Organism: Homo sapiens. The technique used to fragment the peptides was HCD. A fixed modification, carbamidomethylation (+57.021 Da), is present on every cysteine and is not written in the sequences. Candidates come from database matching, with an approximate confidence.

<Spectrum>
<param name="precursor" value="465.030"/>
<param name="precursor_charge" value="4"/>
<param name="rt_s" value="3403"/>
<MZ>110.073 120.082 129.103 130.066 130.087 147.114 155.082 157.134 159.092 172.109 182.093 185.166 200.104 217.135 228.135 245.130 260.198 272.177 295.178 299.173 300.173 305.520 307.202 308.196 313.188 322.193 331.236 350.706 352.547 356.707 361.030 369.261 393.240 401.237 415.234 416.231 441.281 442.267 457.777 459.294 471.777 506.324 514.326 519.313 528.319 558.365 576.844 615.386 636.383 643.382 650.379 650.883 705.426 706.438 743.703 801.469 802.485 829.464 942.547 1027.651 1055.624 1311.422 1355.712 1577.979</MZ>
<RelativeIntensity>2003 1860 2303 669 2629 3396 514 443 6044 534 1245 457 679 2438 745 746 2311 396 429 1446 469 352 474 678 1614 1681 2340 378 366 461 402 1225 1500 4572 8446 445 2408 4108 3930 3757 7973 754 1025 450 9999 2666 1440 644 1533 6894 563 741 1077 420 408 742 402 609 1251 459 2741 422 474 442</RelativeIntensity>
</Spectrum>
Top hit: VLRHHWILPFVQALK - 90%
Formula: C91H141N25O17 | Explained intensity: 81% | Precursor neutral mass: 1856.091 Da | Residues the ladder does not order: V1-R3
Peaks accounted for: 147.114 = y1, 260.198 = y2, 331.236 = y3, 459.294 = y4, 558.365 = y5, 705.426 = y6, 802.485 = y7, 369.261 = b3, 506.324 = b4, 643.382 = b5, 322.193 = b5++, 829.464 = b6, 415.234 = b6++, 942.547 = b7, 471.777 = b7++, 1055.624 = b8, 528.319 = b8++, 352.547 = b8+++, 576.844 = b9++, 650.379 = b10++, 129.103 = y1-H2O, 130.087 = y1-NH3, 441.281 = y4-H2O, 442.267 = y4-NH3, 313.188 = b5-H2O++, 519.313 = b8-H2O++, 185.166 = a2, 615.386 = a5, 801.469 = a6, 172.109 = int(QA-CO), 200.104 = int(QA), 217.135 = int(PF-CO), 228.135 = int(VQ), 245.130 = int(PF), 272.177 = int(WI-CO), 299.173 = int(VQA), 300.173 = int(WI), 110.073 = H immonium, 120.082 = F immonium, 159.092 = W immonium, 650.883 = b10++ isotope